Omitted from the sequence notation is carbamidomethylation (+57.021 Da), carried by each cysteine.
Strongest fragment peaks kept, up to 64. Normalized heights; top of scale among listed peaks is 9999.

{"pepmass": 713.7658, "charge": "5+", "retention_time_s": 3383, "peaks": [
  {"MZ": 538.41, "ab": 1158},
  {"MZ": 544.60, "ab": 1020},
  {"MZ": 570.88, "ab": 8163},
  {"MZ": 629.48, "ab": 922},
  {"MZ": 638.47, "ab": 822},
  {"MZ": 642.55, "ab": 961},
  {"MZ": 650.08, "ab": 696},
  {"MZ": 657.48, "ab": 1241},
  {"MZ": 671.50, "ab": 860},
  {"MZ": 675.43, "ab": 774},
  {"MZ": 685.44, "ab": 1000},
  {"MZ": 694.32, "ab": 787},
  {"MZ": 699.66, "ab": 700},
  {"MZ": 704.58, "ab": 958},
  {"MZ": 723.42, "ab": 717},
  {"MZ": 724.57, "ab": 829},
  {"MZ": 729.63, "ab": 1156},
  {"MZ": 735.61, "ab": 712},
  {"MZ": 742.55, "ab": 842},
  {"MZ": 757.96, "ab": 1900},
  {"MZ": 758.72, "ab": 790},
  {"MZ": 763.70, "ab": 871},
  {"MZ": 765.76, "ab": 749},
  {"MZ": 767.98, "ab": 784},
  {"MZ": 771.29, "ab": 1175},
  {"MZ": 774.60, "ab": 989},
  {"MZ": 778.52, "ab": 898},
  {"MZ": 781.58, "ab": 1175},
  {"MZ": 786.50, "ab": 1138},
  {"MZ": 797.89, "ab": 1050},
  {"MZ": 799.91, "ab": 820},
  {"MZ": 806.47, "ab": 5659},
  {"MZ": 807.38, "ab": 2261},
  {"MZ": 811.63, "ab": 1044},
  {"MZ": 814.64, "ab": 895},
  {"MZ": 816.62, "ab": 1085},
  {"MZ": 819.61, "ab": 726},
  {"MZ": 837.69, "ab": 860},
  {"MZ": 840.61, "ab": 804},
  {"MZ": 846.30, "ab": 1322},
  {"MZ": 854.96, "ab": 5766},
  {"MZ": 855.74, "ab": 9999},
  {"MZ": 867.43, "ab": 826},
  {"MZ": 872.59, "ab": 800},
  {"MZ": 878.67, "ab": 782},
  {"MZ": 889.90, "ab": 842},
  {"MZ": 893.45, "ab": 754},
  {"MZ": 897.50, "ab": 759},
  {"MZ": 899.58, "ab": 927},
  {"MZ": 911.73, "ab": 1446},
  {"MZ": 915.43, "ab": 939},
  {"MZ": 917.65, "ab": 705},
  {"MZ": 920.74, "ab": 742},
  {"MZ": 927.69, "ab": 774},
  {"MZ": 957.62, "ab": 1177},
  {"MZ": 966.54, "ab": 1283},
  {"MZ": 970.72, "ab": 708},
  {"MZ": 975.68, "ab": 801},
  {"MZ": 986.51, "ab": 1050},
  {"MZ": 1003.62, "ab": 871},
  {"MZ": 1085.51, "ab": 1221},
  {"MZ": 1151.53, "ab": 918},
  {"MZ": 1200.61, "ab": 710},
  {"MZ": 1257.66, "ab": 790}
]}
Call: ATKSPDEGAETPVYLALLPPGAEGPHGQYVSEKR
Chance of being right: 90%
Formula: C158H246N42O52
Calculated mass: 3563.7896 Da
Precursor error: +0.8 ppm
Matched intensity: 24%
Bonds covered: 12 of 33
Precursor neutral mass: 3563.793 Da
Identified fragments: b11++ = 544.60, y11++ = 629.48, b13++ = 642.55, y13++ or b7+ = 729.63, y14++ = 757.96, y6+ = 781.58, b8+ = 786.50, y15++ = 806.47, b17++ = 872.59, y17++ = 911.73, y8+ = 966.54, b10+ = 986.51, y19++ = 1003.62, y10+ = 1200.61, y11+ = 1257.66

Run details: The sample under study is from Pogona vitticeps. Enzyme used for proteolysis: trypsin. MS used: Orbitrap Fusion Lumos. Expect fragment mass errors of up to 0.5 m/z.